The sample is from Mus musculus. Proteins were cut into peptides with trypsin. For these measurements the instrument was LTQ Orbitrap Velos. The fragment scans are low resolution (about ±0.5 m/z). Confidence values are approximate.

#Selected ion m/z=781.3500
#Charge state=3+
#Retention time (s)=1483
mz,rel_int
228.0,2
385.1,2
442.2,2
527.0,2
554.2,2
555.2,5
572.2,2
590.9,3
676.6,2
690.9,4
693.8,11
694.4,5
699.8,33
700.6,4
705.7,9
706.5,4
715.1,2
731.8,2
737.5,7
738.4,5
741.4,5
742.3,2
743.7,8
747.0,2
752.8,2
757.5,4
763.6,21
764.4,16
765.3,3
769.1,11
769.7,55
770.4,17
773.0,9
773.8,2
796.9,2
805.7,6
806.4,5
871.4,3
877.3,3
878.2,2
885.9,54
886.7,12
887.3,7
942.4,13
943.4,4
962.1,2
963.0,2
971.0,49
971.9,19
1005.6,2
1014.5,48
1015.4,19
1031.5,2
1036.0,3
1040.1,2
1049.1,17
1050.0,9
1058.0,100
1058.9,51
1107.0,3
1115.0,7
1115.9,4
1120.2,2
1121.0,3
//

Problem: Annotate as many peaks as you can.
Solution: 554.2 [b6-H2O], 555.2 [b6-NH3], 590.9 [y10 2+], 690.9 [y12 2+], 705.7 [y19 3+], 741.4 [y13 2+], 743.7 [y20 3+], 747.0 [b14-H2O 2+], 885.9 [y15 2+], 942.4 [y16 2+], 971.0 [y17 2+], 1014.5 [y18 2+], 1049.1 [y19-H2O 2+], 1058.0 [y19 2+], 1115.0 [y20 2+]

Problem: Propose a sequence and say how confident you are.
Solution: LNSSGIC(cam)ETAETSC(cam)EATNNRK
How sure: 99%

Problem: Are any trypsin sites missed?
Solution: Missed cleavage count: 1; located after R20.